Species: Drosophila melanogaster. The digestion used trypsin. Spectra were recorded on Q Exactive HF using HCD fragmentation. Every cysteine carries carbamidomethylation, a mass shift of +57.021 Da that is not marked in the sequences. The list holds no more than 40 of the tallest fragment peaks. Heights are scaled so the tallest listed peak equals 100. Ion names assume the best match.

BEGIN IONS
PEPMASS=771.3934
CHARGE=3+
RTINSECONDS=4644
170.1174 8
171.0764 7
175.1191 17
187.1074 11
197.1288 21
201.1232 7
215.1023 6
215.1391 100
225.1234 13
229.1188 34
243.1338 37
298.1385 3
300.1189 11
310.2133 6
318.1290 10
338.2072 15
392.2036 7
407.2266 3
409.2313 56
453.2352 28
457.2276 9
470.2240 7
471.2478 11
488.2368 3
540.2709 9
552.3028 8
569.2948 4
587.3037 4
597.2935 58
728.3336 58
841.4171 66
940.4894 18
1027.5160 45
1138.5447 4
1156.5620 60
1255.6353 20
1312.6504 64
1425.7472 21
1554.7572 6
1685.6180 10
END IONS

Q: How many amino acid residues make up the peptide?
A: Peptide length = 21 residues.

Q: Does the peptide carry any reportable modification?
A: No, nothing to report.

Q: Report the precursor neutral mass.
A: Subtract 1.00728 from the m/z and multiply the result by 3: 2311.158 Da.

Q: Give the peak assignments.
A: 175.1191 [y1] | 409.2313 [y3] | 540.2709 [y4] | 597.2935 [y5] | 728.3336 [y6] | 841.4171 [y7] | 940.4894 [y8] | 1027.5160 [y9] | 1156.5620 [y10] | 1255.6353 [y11] | 1312.6504 [y12] | 1425.7472 [y13] | 243.1338 [b2] | 471.2478 [b4] | 392.2036 [y3-NH3] | 1138.5447 [y10-H2O] | 225.1234 [b2-H2O] | 338.2072 [b3-H2O] | 453.2352 [b4-H2O] | 552.3028 [b5-H2O] | 215.1391 [a2] | 187.1074 [internal-VS] | 201.1232 [internal-ID-CO] | 215.1023 [internal-DV] | 229.1188 [internal-ID] | 300.1189 [internal-STE-H2O] | 318.1290 [internal-STE]

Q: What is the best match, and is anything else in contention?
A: EIIDVSTELGVESVIMGMPHR 0.99

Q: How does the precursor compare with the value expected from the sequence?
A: A theoretical m/z of 771.3923 puts the error at +1.4 ppm.

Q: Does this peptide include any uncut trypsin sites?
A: None.

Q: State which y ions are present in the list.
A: y1, y3, y4, y5, y6, y7, y8, y9, y10, y11, y12 and y13.